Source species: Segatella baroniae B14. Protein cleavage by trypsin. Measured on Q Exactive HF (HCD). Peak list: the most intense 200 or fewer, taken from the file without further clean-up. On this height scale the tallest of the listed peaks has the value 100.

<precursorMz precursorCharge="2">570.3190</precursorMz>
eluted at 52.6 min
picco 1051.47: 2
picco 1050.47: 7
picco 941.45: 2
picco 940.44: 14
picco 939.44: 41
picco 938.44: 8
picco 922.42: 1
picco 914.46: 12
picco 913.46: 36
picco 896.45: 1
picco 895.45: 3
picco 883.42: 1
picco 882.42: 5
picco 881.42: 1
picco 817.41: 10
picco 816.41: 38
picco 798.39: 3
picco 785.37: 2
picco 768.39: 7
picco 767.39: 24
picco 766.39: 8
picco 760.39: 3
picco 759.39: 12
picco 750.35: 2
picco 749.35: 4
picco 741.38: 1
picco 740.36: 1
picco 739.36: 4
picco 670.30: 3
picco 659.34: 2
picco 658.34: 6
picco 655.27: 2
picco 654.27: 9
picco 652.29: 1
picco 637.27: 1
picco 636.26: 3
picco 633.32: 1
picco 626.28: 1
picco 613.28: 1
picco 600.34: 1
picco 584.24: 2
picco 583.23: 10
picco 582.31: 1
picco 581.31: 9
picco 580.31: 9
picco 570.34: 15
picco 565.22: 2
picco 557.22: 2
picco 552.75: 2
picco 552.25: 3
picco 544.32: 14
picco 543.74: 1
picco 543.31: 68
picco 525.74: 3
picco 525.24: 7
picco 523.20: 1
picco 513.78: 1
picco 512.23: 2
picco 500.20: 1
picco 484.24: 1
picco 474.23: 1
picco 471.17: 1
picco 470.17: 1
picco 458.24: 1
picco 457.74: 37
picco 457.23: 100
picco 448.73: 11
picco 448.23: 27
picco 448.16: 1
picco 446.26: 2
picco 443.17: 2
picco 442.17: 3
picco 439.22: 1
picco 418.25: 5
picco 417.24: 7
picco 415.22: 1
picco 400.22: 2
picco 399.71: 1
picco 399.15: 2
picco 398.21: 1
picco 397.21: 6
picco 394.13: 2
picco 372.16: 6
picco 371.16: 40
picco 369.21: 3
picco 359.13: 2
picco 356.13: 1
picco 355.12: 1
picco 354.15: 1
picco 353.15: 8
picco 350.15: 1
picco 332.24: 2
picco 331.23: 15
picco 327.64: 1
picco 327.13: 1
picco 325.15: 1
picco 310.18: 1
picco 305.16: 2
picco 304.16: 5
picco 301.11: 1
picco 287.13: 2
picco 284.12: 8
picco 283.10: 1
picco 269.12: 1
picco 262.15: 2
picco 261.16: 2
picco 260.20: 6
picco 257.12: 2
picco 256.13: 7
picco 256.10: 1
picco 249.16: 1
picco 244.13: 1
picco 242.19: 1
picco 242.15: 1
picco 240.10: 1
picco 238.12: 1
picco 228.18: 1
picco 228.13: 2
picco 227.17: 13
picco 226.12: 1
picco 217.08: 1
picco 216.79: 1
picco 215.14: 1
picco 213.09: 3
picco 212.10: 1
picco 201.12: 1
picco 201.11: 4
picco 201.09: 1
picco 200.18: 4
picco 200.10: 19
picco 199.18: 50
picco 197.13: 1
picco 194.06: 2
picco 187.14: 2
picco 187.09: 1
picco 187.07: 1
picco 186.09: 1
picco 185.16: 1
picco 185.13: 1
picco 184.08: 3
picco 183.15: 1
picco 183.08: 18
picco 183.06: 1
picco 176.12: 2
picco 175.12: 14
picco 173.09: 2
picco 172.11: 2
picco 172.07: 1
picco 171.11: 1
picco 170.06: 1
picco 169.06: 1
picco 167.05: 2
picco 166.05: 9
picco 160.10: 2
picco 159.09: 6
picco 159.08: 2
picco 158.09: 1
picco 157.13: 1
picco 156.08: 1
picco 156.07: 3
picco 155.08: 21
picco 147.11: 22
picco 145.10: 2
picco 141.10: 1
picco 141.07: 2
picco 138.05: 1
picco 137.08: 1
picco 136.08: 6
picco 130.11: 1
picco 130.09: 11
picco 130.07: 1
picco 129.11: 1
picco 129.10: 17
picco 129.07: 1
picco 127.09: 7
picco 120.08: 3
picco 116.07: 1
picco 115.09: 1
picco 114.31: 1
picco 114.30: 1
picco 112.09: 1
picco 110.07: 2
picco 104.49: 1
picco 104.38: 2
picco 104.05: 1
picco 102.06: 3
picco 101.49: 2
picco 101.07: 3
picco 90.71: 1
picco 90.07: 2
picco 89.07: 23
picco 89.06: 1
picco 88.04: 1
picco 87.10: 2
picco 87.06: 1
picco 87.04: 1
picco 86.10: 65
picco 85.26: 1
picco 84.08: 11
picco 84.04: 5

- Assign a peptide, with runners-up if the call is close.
  LLPGTDPDALK (99%)

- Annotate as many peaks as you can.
  147.11 y1+ +K | 260.20 y2+ +L | 331.23 y3+ +A | 446.26 y4+ +D | 543.31 y5+ +P | 658.34 y6+ +D | 759.39 y7+ +T | 816.41 y8+ +G | 913.46 y9+ +P | 457.23 y9++ | 513.78 y10++ +L | 227.17 b2+ +LL | 129.10 y1-H2O+ | 130.09 y1-NH3+ | 242.19 y2-H2O+ | 741.38 y7-H2O+ | 798.39 y8-H2O+ | 399.71 y8-H2O++ | 895.45 y9-H2O+ | 448.23 y9-H2O++ | 199.18 a2+ | 127.09 int PG-CO | 141.07 int GT-H2O | 155.08 int PG | 157.13 int AL-CO | 159.08 int GT | 185.13 int AL | 187.07 int DA | 213.09 int DP | 217.08 int TD | 238.12 int PGT-H2O | 256.13 int PGT | 284.12 int PDA | 369.21 int LPGT | 371.16 int PGTD | 397.21 int PDAL | 399.15 int DPDA | 583.23 int PGTDPD | 84.08 imm. K-NH3 | 86.10 imm. L/I | 88.04 imm. D | 87.10 imm. L/I isotope | 156.08 int PG isotope | 200.18 a2+ isotope | 228.18 b2+ isotope | 332.24 y3+ isotope | 372.16 int PGTD isotope | 398.21 int PDAL isotope | 448.73 y9-H2O++ isotope | 457.74 y9++ isotope | 458.24 y9++ 2nd isotope | 544.32 y5+ isotope | 584.24 int PGTDPD isotope | 659.34 y6+ isotope | 760.39 y7+ isotope | 817.41 y8+ isotope | 896.45 y9-H2O+ isotope | 914.46 y9+ isotope
Probably mixed in: AQGDWYIER, 2+, precursor 569.27. Ions: 175.12 y1+ | 200.10 b2+ | 257.12 b3+ | 304.16 y2+ | 417.24 y3+ | 580.31 y4+ | 766.39 y5+ | 881.42 y6+ | 938.44 y7+